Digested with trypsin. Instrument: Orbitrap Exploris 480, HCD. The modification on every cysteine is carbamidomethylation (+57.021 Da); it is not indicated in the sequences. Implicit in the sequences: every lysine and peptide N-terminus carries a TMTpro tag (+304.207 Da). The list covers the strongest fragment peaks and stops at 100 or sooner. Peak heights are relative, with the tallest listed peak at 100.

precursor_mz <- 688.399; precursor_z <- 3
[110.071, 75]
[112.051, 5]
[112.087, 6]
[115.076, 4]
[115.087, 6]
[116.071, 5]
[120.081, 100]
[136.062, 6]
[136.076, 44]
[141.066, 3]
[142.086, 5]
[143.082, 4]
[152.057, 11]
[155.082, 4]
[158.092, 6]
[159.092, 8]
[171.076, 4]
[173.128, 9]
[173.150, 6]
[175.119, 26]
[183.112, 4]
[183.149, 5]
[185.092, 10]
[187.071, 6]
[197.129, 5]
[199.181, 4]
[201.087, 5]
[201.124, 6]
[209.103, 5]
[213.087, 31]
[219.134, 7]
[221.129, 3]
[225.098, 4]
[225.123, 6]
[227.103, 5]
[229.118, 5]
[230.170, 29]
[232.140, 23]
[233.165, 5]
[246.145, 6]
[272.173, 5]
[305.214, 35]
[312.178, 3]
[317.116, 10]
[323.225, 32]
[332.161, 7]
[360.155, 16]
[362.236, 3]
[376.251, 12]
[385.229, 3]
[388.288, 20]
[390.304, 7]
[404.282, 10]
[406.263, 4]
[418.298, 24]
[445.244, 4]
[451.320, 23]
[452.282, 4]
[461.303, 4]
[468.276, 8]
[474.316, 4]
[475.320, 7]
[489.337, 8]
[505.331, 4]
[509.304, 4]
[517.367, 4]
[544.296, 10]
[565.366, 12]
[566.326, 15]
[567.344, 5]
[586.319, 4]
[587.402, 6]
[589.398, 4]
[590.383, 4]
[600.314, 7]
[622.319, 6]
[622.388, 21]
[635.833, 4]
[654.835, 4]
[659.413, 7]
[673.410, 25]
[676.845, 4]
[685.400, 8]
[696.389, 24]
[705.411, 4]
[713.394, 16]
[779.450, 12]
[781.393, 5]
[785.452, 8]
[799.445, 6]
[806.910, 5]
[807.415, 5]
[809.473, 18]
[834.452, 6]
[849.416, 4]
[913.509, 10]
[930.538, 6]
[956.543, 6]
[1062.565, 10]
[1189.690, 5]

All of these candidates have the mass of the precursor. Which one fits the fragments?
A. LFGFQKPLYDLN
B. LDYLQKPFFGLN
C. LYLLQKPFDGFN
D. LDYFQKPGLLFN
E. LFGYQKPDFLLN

Choose E, LFGYQKPDFLLN. Ion matches (b and y): 4 for A, 4 for B, 1 for C, 3 for D and 8 for E.

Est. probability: 0.99
Ion assignments: 120.081 [immonium F]; 136.076 [immonium Y]; 229.118 [y2-NH3]; 246.145 [y2]; 305.214 [tag ion]; 360.155 [int. PDF]; 390.304 [a1]; 418.298 [b1]; 565.366 [b2]; 622.388 [b3]; 673.410 [b6++]; 779.450 [b8++]; 785.452 [b4]; 913.509 [b5]